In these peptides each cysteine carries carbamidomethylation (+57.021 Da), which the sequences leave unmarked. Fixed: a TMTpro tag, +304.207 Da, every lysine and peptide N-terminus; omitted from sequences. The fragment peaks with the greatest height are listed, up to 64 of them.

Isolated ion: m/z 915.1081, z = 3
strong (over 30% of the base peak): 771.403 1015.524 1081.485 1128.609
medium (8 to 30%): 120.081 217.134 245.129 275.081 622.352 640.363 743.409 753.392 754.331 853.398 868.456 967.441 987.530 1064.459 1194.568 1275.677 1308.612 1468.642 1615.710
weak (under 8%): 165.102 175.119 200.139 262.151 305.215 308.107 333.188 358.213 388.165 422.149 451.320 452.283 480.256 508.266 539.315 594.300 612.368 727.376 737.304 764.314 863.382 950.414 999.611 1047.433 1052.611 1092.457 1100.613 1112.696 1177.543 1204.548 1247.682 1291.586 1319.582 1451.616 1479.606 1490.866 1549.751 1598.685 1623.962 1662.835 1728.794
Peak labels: 175.119 y1 +R | 262.151 y2 +S | 333.188 y3 +A | 480.256 y4 +F | 594.300 y5 +N | 754.331 y6 +C | 853.398 y7 +V | 967.441 y8 +N | 1081.485 y9 +N | 1194.568 y10 +I | 1308.612 y11 +N | 1468.642 y12 +C | 1615.710 y13 +F | 1728.794 y14 +L | 452.283 b1 +F | 539.315 b2 +S | 640.363 b3 +T | 771.403 b4 +M | 868.456 b5 +P | 1015.524 b6 +F | 1128.609 b7 +L | 1275.677 b8 +F | 1549.751 b10 +CN | 1662.835 b11 +I | 737.304 y6-NH3 | 950.414 y8-NH3 | 1064.459 y9-NH3 | 1177.543 y10-NH3 | 1291.586 y11-NH3 | 1451.616 y12-NH3 | 1598.685 y13-NH3 | 622.352 b3-H2O | 753.392 b4-H2O | 612.368 a3 | 743.409 a4 | 987.530 a6 | 1100.613 a7 | 1247.682 a8 | 217.134 int. PF-CO | 245.129 int. PF | 275.081 int. CN | 308.107 int. FC | 358.213 int. PFL | 388.165 int. CNI | 422.149 int. FCN | 120.081 F immonium | 305.215 whole tag
Proposed peptide: FSTMPFLFCNINNVCNFASR [almost certain, 99%]
Modified residues: only the fixed ones | Bond coverage: 19 of 19 | Residues the ladder does not order: none

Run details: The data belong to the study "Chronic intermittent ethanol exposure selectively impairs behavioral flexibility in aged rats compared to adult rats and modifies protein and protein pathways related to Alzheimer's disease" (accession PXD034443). Sample organism: Rattus norvegicus. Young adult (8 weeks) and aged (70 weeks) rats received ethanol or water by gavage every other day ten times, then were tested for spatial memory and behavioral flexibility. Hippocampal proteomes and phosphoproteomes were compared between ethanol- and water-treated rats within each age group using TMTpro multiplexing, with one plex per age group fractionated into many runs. Recorded for this sample: material: hippocampus; time: aged (70 weeks old at start); tmt mix: ethanol gavage and water gavage rats; fraction: 4. The digestion used trypsin. Source instrument: Q Exactive HF.